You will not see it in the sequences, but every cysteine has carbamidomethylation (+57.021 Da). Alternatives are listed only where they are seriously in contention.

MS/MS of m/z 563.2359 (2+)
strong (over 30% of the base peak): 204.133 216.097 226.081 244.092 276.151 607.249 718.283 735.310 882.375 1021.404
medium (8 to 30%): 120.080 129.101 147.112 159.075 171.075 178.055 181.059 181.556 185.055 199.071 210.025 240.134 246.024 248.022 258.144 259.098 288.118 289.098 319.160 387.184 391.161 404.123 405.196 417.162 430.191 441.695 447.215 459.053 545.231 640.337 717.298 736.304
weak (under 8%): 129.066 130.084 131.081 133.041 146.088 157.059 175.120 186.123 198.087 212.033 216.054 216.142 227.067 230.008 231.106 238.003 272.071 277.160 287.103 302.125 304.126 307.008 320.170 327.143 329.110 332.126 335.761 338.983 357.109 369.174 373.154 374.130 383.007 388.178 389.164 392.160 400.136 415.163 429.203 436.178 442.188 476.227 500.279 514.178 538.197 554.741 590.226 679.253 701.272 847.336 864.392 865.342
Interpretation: NEFQCQDGK [secure, 99%]
Mods: only the fixed ones | Elemental formula: C45H68N14O18S | Calculated mass: 1124.4557 Da | Share of listed intensity explained: 51% | Bonds covered: 7 of 8 | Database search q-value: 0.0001 | Taxon: Homo sapiens | Neutral mass: 1124.457 Da
Fragment assignments: 882.375 y_7, 216.097 a_2, 244.092 b_2, 607.249 y_5, 226.081 b_2-H2O, 718.283 y_6-NH3, 204.133 y_2, 735.310 y_6, 120.080 imm F, 391.161 b_3, 129.101 y_1-H2O, 147.112 y_1, 319.160 y_3, 430.191 y_4-NH3, 289.098 internal-QC, 447.215 y_4, 404.123 internal-CQD, 717.298 y_6-H2O, 441.695 y_7++, 429.203 y_4-H2O, 130.084 y_1-NH3, 590.226 y_5-NH3, 186.123 y_2-H2O, 865.342 y_7-NH3, 679.253 b_5, 373.154 b_3-H2O, 374.130 b_3-NH3, 133.041 imm C(cam), 227.067 b_2-NH3, 304.126 y_5++

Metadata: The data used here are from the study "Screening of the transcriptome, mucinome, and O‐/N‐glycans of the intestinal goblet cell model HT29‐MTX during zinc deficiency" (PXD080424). Organism(s): Homo sapiens. The protein sample was treated with trypsin for digestion. Instrument: Orbitrap Eclipse, HCD.